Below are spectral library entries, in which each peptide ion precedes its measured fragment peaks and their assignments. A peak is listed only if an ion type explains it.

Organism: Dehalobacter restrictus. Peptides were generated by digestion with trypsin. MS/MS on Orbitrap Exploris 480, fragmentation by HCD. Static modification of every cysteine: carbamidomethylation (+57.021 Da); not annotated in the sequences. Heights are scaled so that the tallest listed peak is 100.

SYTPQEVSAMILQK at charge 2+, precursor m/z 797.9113
129.102	18	y1-18
130.086	8	y1-17
136.076	9	immonium Y
147.113	20	y1
171.113	8	int TP-28
181.097	7	int TP-18
198.124	14	int PQ-28
199.108	5	int TP
199.180	5	int IL-28
223.108	100	a2
226.119	61	int PQ
227.176	6	int IL
242.150	14	int LQ
251.103	72	b2
257.161	12	y2-18
258.109	7	int QE
258.145	24	y2-17
265.118	4	int YT
275.172	22	y2
290.117	5	int SAM
309.156	5	int TPQ-18
327.167	6	int TPQ
352.150	21	b3
355.161	50	int PQE
388.256	36	y3
403.201	10	int SAMI
454.230	32	int PQEV
456.208	8	int TPQE
501.340	19	y4
541.262	6	int PQEVS
564.808	14	y10-18^2+
612.299	8	int PQEVSA
613.827	20	y11-17^2+
622.339	67	y11^2+
632.379	17	y5
663.857	9	y12-18^2+
672.863	9	y12^2+
703.417	18	y6
790.449	64	y7
889.517	41	y8
1000.551	5	y9-18
1018.560	64	y9
1129.594	14	y10-17
1146.619	22	y10
1243.671	58	y11
1344.718	5	y12
Match probability: 0.99

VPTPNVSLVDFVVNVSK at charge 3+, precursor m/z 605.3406
120.081	100	immonium F
129.102	8	y1-18
130.087	5	y1-17
147.113	6	y1
186.124	7	int NV-28
187.108	6	int VS
197.129	4	b2
199.108	5	int PT
201.123	4	int SL
212.103	10	int PN
214.119	27	int NV
215.103	13	int VD
216.134	6	y2-18
219.149	13	int FV-28
234.145	36	y2
235.108	27	int DF-28
247.144	8	int FV
263.103	18	int DF
298.177	5	b3
301.151	4	int NVS
311.172	19	int PNV
313.187	24	int VVN
333.213	16	y3
362.170	17	int VDF
398.205	5	int PNVS
410.203	6	int PTPN
412.256	6	int VVNV
430.230	8	y4-17
447.256	37	y4
461.239	10	int VDFV
481.278	4	a5
509.271	37	b5
511.288	8	int PNVSL
546.324	96	y5
580.345	7	a6
590.330	4	b6-18
608.340	23	b6
610.355	13	int PNVSLV
645.392	50	y6
677.361	46	b7-18
695.372	32	b7
780.461	12	a8
790.445	27	b8-18
792.462	31	y7
808.456	59	b8
907.487	55	y8
1006.557	8	y9
1022.551	44	b10
1169.616	6	b11
Match probability: 0.98

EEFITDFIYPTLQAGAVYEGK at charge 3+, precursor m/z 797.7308
120.081	84	immonium F
129.102	23	y1-18
136.076	100	immonium Y
143.118	18	int AV-28
147.113	18	y1
171.113	18	int AV
181.097	17	int PT-18
197.129	17	int IT-18
199.108	21	int PT
204.134	39	y2
215.140	18	int IT
228.135	11	int GAV
231.098	12	a2
241.082	11	b2-18
242.151	10	int LQ
259.093	25	b2
315.167	10	y3-18
333.177	12	y3
364.151	17	int TDF
376.187	11	int DFI
388.151	13	b3-18
406.161	21	b3
440.251	17	int PTLQ
477.233	11	int FITD
496.239	32	y4
501.237	13	b4-18
595.310	13	y5
617.329	14	y12^2+
717.309	12	b6-18
723.368	39	y7
794.404	38	y8
820.424	44	y15-17^2+
882.385	16	b7
905.436	16	y9-17
922.461	20	y9
995.469	12	b8
1035.545	16	y10
1136.594	14	y11
1233.650	34	y12
Match probability: 0.99

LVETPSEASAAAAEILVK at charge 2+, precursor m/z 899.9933
129.102	5	y1-18
130.086	4	y1-17
147.113	11	y1
157.097	5	int PS-28
167.081	5	int PS-18
185.092	19	int PS
185.165	91	a2
203.103	7	int ET-28
213.087	17	int ET-18
213.160	79	b2
229.119	7	int VE
231.098	13	int ET
246.182	10	y2
296.124	10	int PSE-18
312.156	5	int VET-18
314.135	13	int PSE
330.166	10	int VET
342.202	35	b3
359.265	12	y3
385.172	18	int PSEA
425.241	5	b4-18
443.251	16	b4
472.205	6	int PSEAS
472.349	12	y4
543.240	5	int PSEASA
601.392	8	y5
669.866	4	y14-18^2+
672.429	15	y6
678.872	33	y14^2+
729.397	9	y15^2+
743.466	21	y7
814.503	27	y8
885.540	18	y9
972.572	39	y10
1043.609	36	y11
1172.652	16	y12
1259.685	22	y13
1338.725	4	y14-18
1356.736	100	y14
1457.784	11	y15
1586.827	8	y16
Match probability: 0.99

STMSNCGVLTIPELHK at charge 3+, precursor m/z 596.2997
110.071	19	immonium H
129.102	14	y1-18
130.086	7	y1-17
133.043	6	immonium C(cam)
147.113	11	y1
161.092	23	a2
171.076	6	b2-18
187.144	9	int LT-28
189.087	21	b2
197.129	5	int LT-18
215.139	6	int LT
223.156	3	int LH-28
227.103	5	int PE
251.151	8	int LH
266.162	9	y2-18
275.081	5	int NC
284.172	22	y2
302.117	5	b3-18
303.174	3	y5-18^2+
312.179	9	y5^2+
317.128	7	int CGV
332.102	3	int NCG
340.187	6	int IPE
397.256	11	y3
477.246	12	int PELH
526.297	4	y4
605.340	8	y5-18
623.351	100	y5
736.435	14	y6
837.331	4	b8
837.482	27	y7
932.559	4	y8-18
950.567	27	y8
1106.657	9	y10
Match probability: 0.99

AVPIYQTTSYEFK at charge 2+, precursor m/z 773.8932
120.081	7	immonium F
129.102	10	y1-18
130.086	7	y1-17
136.076	12	immonium Y
143.118	27	a2
147.113	13	y1
171.113	9	b2
183.149	100	int PI-28
211.144	50	int PI
268.166	6	b3
292.129	7	int YQ
294.181	22	y2
374.208	11	int PIY
405.213	5	y3-18
423.224	5	y3
502.266	9	int PIYQ
586.286	8	y4
603.312	3	int PIYQT
673.318	9	y5
680.330	4	y11-17^2+
688.840	26	y11^2+
875.414	31	y7
985.464	4	y8-18
986.448	15	y8-17
1003.473	21	y8
1148.527	4	y9-18
1166.536	80	y9
1279.619	14	y10
1376.674	13	y11
Match probability: 0.99